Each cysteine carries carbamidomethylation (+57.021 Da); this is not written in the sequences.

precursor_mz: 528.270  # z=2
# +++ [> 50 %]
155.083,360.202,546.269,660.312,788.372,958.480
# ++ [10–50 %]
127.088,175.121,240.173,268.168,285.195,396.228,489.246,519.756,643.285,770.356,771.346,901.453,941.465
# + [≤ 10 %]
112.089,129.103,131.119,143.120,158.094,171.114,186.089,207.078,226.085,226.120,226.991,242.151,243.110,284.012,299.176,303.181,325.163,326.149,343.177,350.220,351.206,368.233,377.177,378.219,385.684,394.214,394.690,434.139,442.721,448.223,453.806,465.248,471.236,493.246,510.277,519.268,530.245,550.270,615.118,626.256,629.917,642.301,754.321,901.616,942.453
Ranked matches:
1. PGLQNGEGQR, confident
PTMs: none
Formula: C42H70N16O16
Theoretical neutral mass: 1054.5156 Da
Matched intensity: 89%
Cleavages seen: 9 of 9
Species: Homo sapiens
Order taken from the database: none
Fragment assignments: 155.08 -> b2, 660.31 -> y6, 958.48 -> y9, 788.37 -> y7, 546.27 -> y5, 360.20 -> y3, 771.35 -> y7-NH3, 268.17 -> b3, 901.45 -> y8, 396.23 -> b4, 175.12 -> y1, 519.76 -> p-NH3++, 643.29 -> y6-NH3, 770.36 -> y7-H2O, 489.25 -> y4, 240.17 -> a3, 127.09 -> a2, 493.25 -> b5-NH3, 242.15 -> internal LQ, 343.18 -> y3-NH3, 385.68 -> y7-H2O++, 519.27 -> p-H2O++, 368.23 -> a4, 143.12 -> internal GL-CO, 158.09 -> y1-NH3, 550.27 -> b6-NH3, 442.72 -> y8-NH3++, 171.11 -> internal GL, 642.30 -> y6-H2O, 394.69 -> y7++, 510.28 -> b5, 243.11 -> internal QN, 471.24 -> y4-H2O, 186.09 -> internal GQ, 299.18 -> internal GLQ, 303.18 -> y2, 378.22 -> b4-H2O, 112.09 -> imm(R-NH3)

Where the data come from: The sample material stems from Homo sapiens. Fragmentation was carried out by HCD.